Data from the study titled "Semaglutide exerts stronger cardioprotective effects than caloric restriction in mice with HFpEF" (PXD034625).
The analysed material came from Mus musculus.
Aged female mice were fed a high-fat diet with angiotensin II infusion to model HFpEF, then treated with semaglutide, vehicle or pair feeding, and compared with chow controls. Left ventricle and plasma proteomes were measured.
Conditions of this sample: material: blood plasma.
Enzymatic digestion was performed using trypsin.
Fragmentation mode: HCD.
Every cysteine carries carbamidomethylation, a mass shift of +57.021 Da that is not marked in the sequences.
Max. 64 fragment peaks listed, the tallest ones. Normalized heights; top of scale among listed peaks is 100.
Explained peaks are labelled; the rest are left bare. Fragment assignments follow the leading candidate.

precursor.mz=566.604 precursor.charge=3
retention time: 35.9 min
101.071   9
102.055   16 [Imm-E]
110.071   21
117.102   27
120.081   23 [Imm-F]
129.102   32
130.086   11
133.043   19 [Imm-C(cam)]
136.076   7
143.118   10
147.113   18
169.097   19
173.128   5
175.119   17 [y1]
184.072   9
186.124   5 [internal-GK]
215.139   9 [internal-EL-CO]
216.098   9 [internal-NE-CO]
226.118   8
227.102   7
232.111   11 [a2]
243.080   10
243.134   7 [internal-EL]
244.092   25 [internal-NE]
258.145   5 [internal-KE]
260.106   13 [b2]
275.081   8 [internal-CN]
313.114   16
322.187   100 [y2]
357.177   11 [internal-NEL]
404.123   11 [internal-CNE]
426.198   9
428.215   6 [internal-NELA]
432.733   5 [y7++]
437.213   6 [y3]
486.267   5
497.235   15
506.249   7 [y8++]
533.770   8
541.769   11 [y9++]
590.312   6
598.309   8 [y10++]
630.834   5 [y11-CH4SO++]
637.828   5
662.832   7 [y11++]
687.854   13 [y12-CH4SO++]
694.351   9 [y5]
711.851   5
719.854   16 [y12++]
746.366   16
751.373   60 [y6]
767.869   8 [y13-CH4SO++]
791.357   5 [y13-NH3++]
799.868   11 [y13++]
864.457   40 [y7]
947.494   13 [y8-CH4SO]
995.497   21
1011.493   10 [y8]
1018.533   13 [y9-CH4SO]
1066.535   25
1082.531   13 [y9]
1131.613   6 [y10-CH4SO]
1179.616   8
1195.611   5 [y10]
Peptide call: VCNELAM[Oxidation]LGKEDFR
Estimated confidence: confident, 99%
Alternatives: none
Modified residues: oxidation on M7
Calculated monoisotopic mass: 1696.7913 Da
Backbone bonds with an ion: 12 of 13
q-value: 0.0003
Neutral mass: 1696.790 Da
Order taken from the database: K10-E11